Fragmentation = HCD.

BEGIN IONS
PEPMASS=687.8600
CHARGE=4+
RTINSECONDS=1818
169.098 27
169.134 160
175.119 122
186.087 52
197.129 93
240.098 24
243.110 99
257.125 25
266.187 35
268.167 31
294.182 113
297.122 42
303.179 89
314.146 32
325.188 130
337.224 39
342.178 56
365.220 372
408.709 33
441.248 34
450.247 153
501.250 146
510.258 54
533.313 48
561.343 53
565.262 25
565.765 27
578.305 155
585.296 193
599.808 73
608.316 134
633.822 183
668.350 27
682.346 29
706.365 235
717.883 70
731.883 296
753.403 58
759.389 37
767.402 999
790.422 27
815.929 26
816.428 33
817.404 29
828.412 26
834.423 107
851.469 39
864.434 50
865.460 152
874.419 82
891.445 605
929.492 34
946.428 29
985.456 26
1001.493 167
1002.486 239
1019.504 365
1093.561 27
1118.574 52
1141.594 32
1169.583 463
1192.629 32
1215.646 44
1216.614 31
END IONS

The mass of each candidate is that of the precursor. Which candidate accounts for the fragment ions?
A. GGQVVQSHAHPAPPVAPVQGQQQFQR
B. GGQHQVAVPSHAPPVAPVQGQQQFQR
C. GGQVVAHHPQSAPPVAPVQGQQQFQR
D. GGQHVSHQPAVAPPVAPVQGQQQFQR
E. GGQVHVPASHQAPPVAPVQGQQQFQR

It is A, GGQVVQSHAHPAPPVAPVQGQQQFQR. Matched b and y ions stand at 27 for A, 23 for B, 25 for C, 23 for D and 25 for E.

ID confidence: 99%
Fragment matches:
m/z 767.402: b16(2+)
m/z 891.445: y7
m/z 1169.583: b12
m/z 365.220: internal-APPV
m/z 1019.504: y8
m/z 731.883: b15(2+)
m/z 1002.486: y8-NH3
m/z 706.365: y5
m/z 585.296: b12(2+)
m/z 633.822: b13(2+)
m/z 1001.493: b10
m/z 169.134: internal-PV-CO
m/z 578.305: y4
m/z 450.247: y3
m/z 865.460: b18(2+)
m/z 501.250: b10(2+)
m/z 608.316: y10(2+)
m/z 325.188: internal-PVQ
m/z 175.119: y1
m/z 294.182: internal-PPV
m/z 834.423: y6
m/z 243.110: b3
m/z 197.129: internal-PV
m/z 303.179: y2
m/z 874.419: y7-NH3
m/z 599.808: y10-NH3(2+)
m/z 342.178: b4
m/z 510.258: y8(2+)
m/z 561.343: internal-PPVAPV
m/z 1118.574: y9
m/z 186.087: internal-GQ
m/z 864.434: b9
m/z 533.313: internal-PAPPVA
m/z 929.492: b19(2+)
m/z 441.248: b5
m/z 816.428: b17(2+) M+1
m/z 314.146: internal-QGQ
m/z 1141.594: a12
m/z 268.167: internal-PVA
m/z 817.404: y6-NH3
m/z 682.346: b14(2+)
m/z 169.098: internal-PA
m/z 790.422: y14(2+)
m/z 815.929: b17(2+)
m/z 257.125: internal-QQ